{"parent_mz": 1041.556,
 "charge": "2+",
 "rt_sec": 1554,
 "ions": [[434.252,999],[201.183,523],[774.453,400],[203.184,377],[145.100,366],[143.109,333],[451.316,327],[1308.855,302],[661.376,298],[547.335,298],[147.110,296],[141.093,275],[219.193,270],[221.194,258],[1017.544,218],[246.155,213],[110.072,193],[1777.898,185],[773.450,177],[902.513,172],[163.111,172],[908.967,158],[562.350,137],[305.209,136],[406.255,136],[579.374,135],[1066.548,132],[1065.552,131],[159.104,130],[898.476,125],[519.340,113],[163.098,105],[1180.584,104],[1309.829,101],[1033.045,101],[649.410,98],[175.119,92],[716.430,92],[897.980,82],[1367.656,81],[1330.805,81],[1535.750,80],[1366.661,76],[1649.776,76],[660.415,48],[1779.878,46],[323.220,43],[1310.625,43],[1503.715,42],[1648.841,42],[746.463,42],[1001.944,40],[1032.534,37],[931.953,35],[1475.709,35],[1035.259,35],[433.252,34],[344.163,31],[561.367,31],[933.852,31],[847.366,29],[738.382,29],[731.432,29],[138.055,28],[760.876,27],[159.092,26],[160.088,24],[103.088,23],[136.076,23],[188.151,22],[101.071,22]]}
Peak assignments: 451.316 = y1 | 579.374 = y2 | 716.430 = y3 | 773.450 = y4 | 1065.552 = y6 | 1180.584 = y7 | 1535.750 = y10 | 1648.841 = y11 | 434.252 = b1 | 547.335 = b2 | 661.376 = b3 | 774.453 = b4 | 902.513 = b5 | 1017.544 = b6 | 1366.661 = b9 | 1503.715 = b10 | 562.350 = y2-NH3 | 406.255 = a1 | 519.340 = a2 | 746.463 = a4 | 1032.534 = p-H2O++ | 1033.045 = p-NH3++ | 101.071 = Q immonium | 110.072 = H immonium | 136.076 = Y immonium | 305.209 = tag ion | 1066.548 = y6 isotope | 1367.656 = b9 isotope
Peptide matches: {"[iTRAQ8plex]-EINLQDYEGHQK[iTRAQ8plex]": "99%"}
PTMs: an iTRAQ 8-plex tag on the N-terminus and an iTRAQ 8-plex tag on K12; Elemental formula: C77[13C]14H144N24[15N]2O29; Calculated monoisotopic mass: 2081.1003 Da; Bonds covered: 10 of 11; Order not fixed by the main ion series: Y7-E8

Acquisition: The study asks how obesity changes the protein cargo of circulating small extracellular vesicles (sEVs) and how this affects breast cancer. Plasma sEVs from C57BL/6 mice fed a high fat diet or a matched control diet (4 female and 4 male each) were profiled by iTRAQ 8-plex quantitative proteomics, with all groups pooled into one labelled mixture. Sample details: organism: Mus musculus; strain: C57BL/6; material: circulating small extracellular vesicles from blood; extract: ultracentrifugation-purified small extracellular vesicles, tryptic peptides; diet: control diet and high fat diet samples mixed (iTRAQ). The proteins had been digested by trypsin. Spectra from Q Exactive.